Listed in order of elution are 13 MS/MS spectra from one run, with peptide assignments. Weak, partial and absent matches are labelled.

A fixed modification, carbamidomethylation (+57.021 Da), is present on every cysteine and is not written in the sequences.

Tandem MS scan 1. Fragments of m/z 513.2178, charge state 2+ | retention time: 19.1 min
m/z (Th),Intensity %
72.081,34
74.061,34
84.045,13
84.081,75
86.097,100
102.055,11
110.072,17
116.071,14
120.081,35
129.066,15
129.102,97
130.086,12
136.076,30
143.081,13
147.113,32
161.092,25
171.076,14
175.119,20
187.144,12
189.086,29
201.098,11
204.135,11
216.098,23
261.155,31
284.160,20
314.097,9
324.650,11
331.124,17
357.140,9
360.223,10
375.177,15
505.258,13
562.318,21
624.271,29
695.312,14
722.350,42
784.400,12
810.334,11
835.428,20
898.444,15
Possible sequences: {"TNDAGSSW(+31.99)R": 0.85}
Chemical formula: C40H60N14O18
Intensity explained: 18%
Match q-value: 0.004
Protein match: Eukaryotic translation initiation factor 3 subunit A (100116055, A0A7M7GFH7)
Neutral mass: 1024.421 Da
Ions assigned: y1 175.12; y5 624.27; y6 695.31; y7 810.33; b2 216.10; b3 331.12; y2-H2O 375.18; b3-NH3 314.10; a1 74.06

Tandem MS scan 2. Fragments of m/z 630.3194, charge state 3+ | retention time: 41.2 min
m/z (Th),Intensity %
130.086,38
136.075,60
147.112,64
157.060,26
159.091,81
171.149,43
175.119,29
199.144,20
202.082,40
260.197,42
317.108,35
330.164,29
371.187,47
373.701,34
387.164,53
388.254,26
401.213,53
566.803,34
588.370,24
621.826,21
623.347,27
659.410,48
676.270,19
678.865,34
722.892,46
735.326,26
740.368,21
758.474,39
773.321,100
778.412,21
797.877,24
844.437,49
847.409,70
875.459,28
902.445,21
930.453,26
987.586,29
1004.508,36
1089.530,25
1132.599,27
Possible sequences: {"SNN(+0.98)QAQIKECQDVLLK": 0.90}
Chemical formula: C78H133N23O29S
Intensity explained: 34%
Protein match: Cysteine--tRNA ligase, cytoplasmic (100117013, A0A7M7G7S0)
Neutral mass: 1887.936 Da
Ions assigned: y1 147.11; y2 260.20; y7 875.46; y8 1004.51; y9 1132.60; y9++ 566.80; y10++ 623.35; y12++ 722.89; y14++ 844.44; b2 202.08; b3 317.11; y1-NH3 130.09; y11-NH3++ 678.87; y13-NH3++ 778.41

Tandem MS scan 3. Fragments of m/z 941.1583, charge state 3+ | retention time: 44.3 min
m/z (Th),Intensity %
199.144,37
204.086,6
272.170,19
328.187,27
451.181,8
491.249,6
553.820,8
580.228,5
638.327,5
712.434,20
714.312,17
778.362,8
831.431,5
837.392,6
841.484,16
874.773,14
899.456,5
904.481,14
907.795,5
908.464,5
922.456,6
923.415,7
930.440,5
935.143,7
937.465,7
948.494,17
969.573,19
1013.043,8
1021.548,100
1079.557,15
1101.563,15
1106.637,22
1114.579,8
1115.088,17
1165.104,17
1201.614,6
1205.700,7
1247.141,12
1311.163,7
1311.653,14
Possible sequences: {"VVEYTADPHNGFNAVVHKEPAQVAVK at M+2": 0.90}
Chemical formula: C127H195N35O38
Intensity explained: 65%
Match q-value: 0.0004
Neutral mass: 2820.453 Da (M+2 peak)
Ions assigned: y7 712.43; y8 841.48; y9 969.57; y10 1106.64; y10++ 553.82; y11 1205.70; y19++ 1021.55; y21++ 1114.58; y22++ 1165.10; y23+++ 831.43; y24++ 1311.16; b2 199.14; b3 328.19; b4 491.25; b7 778.36; y19-NH3++ 1013.04; b13-NH3++ 714.31; int YTAD 451.18; y21++ 13C 1115.09

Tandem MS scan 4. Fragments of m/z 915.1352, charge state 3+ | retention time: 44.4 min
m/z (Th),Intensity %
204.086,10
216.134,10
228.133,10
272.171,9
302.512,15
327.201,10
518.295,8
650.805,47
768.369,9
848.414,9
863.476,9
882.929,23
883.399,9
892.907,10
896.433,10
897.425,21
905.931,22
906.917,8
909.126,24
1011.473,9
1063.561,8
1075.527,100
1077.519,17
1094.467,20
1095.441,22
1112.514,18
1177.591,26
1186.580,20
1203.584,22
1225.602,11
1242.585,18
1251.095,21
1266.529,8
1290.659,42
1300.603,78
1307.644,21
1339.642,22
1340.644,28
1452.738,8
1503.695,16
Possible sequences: {"KLEESFNYTINISKPTETEKNEK at M+1": 0.99}
Chemical formula: C120H192N30O43
Intensity explained: 51%
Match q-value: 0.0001
Protein match: Translin-associated protein X (A0A7M7GDN6)
Neutral mass: 2742.384 Da (M+1 peak)
Ions assigned: y4 518.30; y9 1075.53; y11 1290.66; y20++ 1186.58; y21++ 1251.10; y22++ 1307.64; b7 848.41; b8 1011.47; b9 1112.51; b10 1225.60; b11 1339.64; b12 1452.74; y20-H2O++ 1177.59; y21-NH3++ 1242.59; prec-NH3+++ 909.13; int SK 216.13; int IN 228.13; int KPT 327.20; b11 13C 1340.64

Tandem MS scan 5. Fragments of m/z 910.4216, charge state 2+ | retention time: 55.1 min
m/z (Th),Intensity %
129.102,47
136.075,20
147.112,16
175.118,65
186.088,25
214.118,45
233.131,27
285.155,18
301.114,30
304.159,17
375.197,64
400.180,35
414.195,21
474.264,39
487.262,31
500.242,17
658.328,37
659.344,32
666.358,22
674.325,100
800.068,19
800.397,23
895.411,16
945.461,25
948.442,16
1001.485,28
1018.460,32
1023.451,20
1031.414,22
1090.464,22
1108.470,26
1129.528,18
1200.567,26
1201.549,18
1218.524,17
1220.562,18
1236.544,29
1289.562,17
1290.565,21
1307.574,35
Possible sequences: {"VNADLAQCQQW(+31.99)VAER": 0.85}
Chemical formula: C75H118N24O27S
Intensity explained: 56%
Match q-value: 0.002
Protein match: ATP-citrate synthase (100119651, A0A7M7H182)
Neutral mass: 1818.829 Da
Ions assigned: y1 175.12; y2 304.16; y3 375.20; y4 474.26; y7 948.44; y8 1108.47; y9 1236.54; y10 1307.57; b2 214.12; b3 285.16; b4 400.18; y5-H2O 674.33; y8-H2O 1090.46; y9-H2O 1218.52; y10-H2O 1289.56; int NA 186.09; int NAD 301.11; int NADL 414.20; y10-H2O 13C 1290.57

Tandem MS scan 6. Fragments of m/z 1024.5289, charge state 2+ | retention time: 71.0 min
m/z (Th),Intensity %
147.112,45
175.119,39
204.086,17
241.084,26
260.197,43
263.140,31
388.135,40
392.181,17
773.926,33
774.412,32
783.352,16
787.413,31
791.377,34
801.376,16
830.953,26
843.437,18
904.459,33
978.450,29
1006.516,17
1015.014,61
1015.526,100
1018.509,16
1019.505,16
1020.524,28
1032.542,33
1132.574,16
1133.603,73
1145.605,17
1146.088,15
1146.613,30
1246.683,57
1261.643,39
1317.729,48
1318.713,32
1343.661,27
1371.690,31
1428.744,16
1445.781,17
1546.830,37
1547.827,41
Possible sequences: {"EEELTQALTKIDEESAIK at M+1": 0.99}
Chemical formula: C87H147N21O35
Intensity explained: 61%
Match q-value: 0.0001
Neutral mass: 2047.043 Da (M+1 peak)
Ions assigned: y1 147.11; y2 260.20; y7 791.38; y8 904.46; y9 1032.54; y10 1133.60; y11 1246.68; y12 1317.73; y13 1445.78; y14 1546.83; y14++ 773.93; b3 388.14; b12 1371.69; y13-NH3 1428.74; b2-H2O 241.08; b7-H2O 783.35; prec-H2O++ 1015.01; prec-NH3++ 1015.53; y14 13C 1547.83

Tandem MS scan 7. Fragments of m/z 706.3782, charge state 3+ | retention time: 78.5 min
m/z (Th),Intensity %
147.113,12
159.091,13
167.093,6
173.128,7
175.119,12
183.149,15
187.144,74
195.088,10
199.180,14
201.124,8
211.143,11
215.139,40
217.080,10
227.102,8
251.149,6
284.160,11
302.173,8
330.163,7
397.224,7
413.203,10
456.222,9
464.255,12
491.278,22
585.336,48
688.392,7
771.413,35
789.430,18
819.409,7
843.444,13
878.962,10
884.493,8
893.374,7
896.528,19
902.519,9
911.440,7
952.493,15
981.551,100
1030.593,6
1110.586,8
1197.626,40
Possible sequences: {"HLRDPYEINLMEELTLK at M+3": 0.30}
Neutral mass: 2116.113 Da (M+3 peak)
Ions assigned: y1 147.11; b2 251.15; b7 911.44; b7++ 456.22

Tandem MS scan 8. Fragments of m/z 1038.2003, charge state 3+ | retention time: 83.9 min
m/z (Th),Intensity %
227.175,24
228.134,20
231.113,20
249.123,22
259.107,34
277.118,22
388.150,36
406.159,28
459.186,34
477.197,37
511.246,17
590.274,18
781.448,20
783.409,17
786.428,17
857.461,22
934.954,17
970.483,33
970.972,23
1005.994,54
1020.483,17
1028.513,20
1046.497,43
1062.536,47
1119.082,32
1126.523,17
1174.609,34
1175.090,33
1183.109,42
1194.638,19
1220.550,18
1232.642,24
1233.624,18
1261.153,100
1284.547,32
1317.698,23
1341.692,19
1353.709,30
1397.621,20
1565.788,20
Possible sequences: {"EFEAIGVQLIAASTDSHFSHLAWINTPR at M+2": 0.99}
Chemical formula: C141H212N38O42
Intensity explained: 71%
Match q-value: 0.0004
Protein match: thioredoxin-dependent peroxiredoxin (100116729, A0A7M7LLE0)
Neutral mass: 3111.579 Da (M+2 peak)
Ions assigned: y6 786.43; y7 857.46; y10 1194.64; y11 1341.69; y13 1565.79; y13++ 783.41; y16++ 934.95; y17++ 970.48; y18++ 1005.99; y19++ 1062.54; y20++ 1119.08; y21++ 1183.11; y22++ 1232.64; y23++ 1261.15; y24++ 1317.70; b2 277.12; b3 406.16; b4 477.20; b5 590.27; y21-NH3++ 1174.61; b2-H2O 259.11; b3-H2O 388.15; b4-H2O 459.19; a2 249.12; int LI 227.18; int VQ 228.13

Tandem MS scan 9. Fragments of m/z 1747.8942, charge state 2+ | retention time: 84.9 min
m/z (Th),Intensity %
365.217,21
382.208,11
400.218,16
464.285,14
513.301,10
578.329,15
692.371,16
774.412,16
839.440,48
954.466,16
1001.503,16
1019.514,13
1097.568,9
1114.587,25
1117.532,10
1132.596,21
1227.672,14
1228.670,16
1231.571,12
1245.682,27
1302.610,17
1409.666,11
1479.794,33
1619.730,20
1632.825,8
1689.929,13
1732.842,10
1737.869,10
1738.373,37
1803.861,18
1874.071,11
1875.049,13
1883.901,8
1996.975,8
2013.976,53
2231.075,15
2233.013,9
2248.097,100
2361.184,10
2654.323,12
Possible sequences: {"SAALGINFSGTLIPHPIALSTEANYDFNNVAFK at M+2": 0.99}
Chemical formula: C160H242N40O48
Intensity explained: 88%
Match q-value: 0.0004
Protein match: Apolipophorins (100120378, A0A7M7G5E8)
Neutral mass: 3493.774 Da (M+2 peak)
Ions assigned: y3 365.22; y4 464.29; y5 578.33; y6 692.37; y7 839.44; y8 954.47; y9 1117.53; y10 1231.57; y11 1302.61; y14 1619.73; y16 1803.86; y18 2013.98; y20 2248.10; y21 2361.18; b5 400.22; b6 513.30; b8 774.41; b11 1019.51; b12 1132.60; b13 1245.68; b15 1479.79; b17 1689.93; b26 2654.32; y18-NH3 1996.98; y20-NH3 2231.08; b5-H2O 382.21; b11-H2O 1001.50; b12-H2O 1114.59; b13-H2O 1227.67; prec-NH3++ 1738.37; b13-H2O 13C 1228.67

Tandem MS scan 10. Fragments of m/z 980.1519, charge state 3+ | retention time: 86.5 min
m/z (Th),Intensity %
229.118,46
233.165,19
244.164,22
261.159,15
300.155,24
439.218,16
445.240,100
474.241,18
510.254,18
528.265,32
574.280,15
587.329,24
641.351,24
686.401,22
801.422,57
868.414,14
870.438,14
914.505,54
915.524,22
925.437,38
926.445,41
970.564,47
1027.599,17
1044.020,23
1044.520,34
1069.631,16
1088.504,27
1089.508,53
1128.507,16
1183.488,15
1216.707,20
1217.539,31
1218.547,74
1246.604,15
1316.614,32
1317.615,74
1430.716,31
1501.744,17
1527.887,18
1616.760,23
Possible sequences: {"IFNAEVLFREDCTADELIDVINANR at M+1": 0.80, "IFN(+0.98)AEVLFREDCTADELIDVINANR": 0.10}
A deamidated peptide is hard to tell from a heavier isotope of the unmodified one.
Protein match: Developmentally-regulated GTP-binding protein 2 (100118319, A0A7M7G457)
Neutral mass: 2937.434 Da (M+1 peak)
Ions assigned for the first candidate: y4 474.24; y5 587.33; y6 686.40; y7 801.42; y8 914.51; y9 1027.60; y21++ 1246.60; b2 261.16; b23-NH3++ 1316.61; a2 233.17; int AEV 300.16

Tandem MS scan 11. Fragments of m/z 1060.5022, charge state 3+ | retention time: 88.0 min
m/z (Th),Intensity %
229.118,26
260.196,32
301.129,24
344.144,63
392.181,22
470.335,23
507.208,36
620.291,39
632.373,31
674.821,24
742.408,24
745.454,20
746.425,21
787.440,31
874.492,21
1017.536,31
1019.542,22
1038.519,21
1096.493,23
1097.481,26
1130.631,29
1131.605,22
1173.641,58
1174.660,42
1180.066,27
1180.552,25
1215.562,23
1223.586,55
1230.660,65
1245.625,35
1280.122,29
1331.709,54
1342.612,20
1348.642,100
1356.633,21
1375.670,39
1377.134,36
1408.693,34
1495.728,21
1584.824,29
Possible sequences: {"DLDYLISGFETLTNTFPSGASSSNSSSKPR at M+1": 0.85}
Chemical formula: C137H212N36O51
Intensity explained: 33%
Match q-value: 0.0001
Protein match: Arf-GAP domain-containing protein (100119166, A0A7M7IPK8)
Neutral mass: 3178.485 Da (M+1 peak)
Ions assigned: y14 1348.64; y14++ 674.82; y15 1495.73; y23++ 1180.07; y24++ 1223.59; y25++ 1280.12; b2 229.12; b3 344.14; b4 507.21; b5 620.29; int LDY 392.18

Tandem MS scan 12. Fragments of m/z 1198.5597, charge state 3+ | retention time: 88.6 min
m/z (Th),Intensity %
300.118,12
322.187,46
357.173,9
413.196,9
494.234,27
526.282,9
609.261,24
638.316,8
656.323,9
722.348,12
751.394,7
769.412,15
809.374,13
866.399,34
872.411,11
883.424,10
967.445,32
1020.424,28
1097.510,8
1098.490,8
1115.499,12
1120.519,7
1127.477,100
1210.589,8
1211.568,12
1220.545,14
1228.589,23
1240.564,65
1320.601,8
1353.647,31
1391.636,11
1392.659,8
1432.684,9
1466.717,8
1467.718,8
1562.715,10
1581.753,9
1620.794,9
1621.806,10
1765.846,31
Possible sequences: {"INEPTTICDAIYFSSNPSDLLICTGSIDGDFR at M+2": 0.75, "INEPTTICDAIYFSSN(+0.98)PSDLLICTGSIDGDFR at M+1": 0.20}
A deamidated peptide is hard to tell from a heavier isotope of the unmodified one.
Protein match: Elongator complex protein 2 (A0A7M7IT67)
Neutral mass: 3592.657 Da (M+2 peak)
Ions assigned for the first candidate: y2 322.19; y4 494.23; y5 609.26; y6 722.35; y7 809.37; y8 866.40; y9 967.45; y10 1127.48; y11 1240.56; y12 1353.65; y13 1466.72; y14 1581.75; y16 1765.85; y16++ 883.42; b3 357.17; b6 656.32; b7 769.41; b10 1115.50; b11 1228.59; b12 1391.64; b6-H2O 638.32; b7-H2O 751.39; b10-NH3 1098.49; b11-H2O 1210.59; b11-NH3 1211.57; int PSD 300.12; int PSDLL 526.28; y13 13C 1467.72

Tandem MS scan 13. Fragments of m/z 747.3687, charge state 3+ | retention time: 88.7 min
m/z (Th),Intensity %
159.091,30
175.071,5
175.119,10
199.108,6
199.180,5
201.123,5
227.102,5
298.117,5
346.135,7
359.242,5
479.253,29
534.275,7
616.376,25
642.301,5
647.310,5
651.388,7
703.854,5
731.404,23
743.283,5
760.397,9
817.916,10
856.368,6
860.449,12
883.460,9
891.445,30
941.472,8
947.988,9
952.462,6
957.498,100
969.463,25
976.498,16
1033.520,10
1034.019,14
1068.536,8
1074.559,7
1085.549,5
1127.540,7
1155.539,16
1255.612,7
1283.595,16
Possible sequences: not identified
Neutral mass: 2239.084 Da

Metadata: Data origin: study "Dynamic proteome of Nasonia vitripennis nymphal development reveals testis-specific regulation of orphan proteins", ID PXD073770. The sample was obtained from Nasonia vitripennis. Digestion was done with trypsin. Spectra from Q Exactive HF.